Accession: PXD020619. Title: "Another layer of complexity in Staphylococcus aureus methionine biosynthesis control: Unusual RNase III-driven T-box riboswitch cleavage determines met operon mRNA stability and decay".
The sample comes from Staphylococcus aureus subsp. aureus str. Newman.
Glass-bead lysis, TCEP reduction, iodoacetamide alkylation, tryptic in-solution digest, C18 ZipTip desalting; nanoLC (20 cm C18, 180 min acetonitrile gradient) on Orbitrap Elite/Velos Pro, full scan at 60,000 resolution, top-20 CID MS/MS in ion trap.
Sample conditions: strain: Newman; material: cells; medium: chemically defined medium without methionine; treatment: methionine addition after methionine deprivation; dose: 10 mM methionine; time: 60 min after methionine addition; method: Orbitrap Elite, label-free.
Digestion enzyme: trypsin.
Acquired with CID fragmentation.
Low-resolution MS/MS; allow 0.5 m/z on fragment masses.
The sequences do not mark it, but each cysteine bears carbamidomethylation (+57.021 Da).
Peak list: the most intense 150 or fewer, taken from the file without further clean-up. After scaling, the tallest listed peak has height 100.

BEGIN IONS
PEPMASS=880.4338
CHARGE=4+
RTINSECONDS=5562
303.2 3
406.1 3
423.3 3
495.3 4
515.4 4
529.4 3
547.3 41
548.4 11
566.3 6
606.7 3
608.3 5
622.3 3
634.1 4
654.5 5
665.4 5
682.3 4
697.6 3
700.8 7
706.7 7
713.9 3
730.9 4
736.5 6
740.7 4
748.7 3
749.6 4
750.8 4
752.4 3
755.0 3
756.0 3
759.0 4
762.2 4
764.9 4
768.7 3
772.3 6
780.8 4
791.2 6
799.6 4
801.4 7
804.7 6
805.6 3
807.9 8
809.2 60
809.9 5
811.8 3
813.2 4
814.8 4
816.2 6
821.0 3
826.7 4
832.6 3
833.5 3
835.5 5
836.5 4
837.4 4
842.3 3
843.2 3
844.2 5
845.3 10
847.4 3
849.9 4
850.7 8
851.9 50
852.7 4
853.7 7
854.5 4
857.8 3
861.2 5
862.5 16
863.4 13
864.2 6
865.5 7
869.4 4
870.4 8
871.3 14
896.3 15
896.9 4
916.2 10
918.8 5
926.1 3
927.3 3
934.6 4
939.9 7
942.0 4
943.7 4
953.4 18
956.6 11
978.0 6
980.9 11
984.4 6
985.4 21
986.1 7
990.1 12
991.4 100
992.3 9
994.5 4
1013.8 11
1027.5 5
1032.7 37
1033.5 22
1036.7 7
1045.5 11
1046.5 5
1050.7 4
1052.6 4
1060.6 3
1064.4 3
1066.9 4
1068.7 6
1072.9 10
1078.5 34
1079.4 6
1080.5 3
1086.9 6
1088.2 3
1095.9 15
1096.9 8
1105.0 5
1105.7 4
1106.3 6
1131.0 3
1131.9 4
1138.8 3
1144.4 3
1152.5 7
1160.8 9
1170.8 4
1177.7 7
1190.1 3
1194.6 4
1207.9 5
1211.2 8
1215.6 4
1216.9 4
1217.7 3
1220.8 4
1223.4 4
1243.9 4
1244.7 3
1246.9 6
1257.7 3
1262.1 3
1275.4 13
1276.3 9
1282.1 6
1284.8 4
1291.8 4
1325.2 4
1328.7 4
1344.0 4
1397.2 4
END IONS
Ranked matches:
#1 DGIHGATFASEELTEESESKRPSVQ(deam)IGDPFVGK (0.65)
#2 DGIHGATFASEELTEESESKRPSVQIGDPFVGK picked at isotope +1 (0.20)
From protein: Phosphoribosylformylglycinamidine synthase subunit PurL (purL, A6QFS7) | Position in protein: 221-253 | Taxon: Staphylococcus aureus
Fragment ions (best match): 303.2 y3; 547.3 y5; 980.9 y18 2+; 1045.5 y19 2+; 1095.9 y20 2+; 956.6 y26 3+; 1013.8 y28 3+; 1032.7 y29 3+; 1078.5 y30 3+; 870.4 b9; 1215.6 b12; 1328.7 b13; 953.4 b27 3+; 991.4 b28 3+; 548.4 y5 M+1